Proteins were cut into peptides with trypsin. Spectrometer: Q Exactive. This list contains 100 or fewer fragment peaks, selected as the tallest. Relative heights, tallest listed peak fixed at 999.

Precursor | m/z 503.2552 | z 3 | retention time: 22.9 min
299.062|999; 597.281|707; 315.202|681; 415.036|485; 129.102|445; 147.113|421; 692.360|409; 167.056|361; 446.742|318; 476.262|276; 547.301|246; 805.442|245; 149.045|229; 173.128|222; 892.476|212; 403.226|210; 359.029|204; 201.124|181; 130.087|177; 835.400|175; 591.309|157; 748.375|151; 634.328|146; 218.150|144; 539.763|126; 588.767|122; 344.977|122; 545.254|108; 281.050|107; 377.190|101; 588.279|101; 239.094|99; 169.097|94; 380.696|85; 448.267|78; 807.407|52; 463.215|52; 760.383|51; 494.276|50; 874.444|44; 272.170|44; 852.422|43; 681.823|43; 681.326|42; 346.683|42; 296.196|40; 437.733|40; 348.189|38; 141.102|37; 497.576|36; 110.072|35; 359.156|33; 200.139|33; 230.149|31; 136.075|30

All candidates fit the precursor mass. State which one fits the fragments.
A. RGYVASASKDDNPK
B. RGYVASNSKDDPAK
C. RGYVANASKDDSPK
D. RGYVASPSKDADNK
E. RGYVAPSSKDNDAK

B

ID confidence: 99%
Ions assigned:
mz,ion
129.102,y1-H2O
130.087,y1-NH3
136.075,imm Y
141.102,int(PA-CO)
147.113,y1
169.097,int(PA)
200.139,y2-H2O
201.124,y2-NH3
218.150,y2
315.202,y3
359.156,int(KDD)
377.190,b3
380.696,y7^2
448.267,a4
476.262,b4
497.576,p-NH3^3
539.763,b10^2
545.254,y5
547.301,b5
588.279,b11-H2O^2
588.767,b11-NH3^2
597.281,b11^2
634.328,b6
681.326,b13^2
681.823,b13^2 isotope
748.375,b7
760.383,y7
807.407,a8
835.400,b8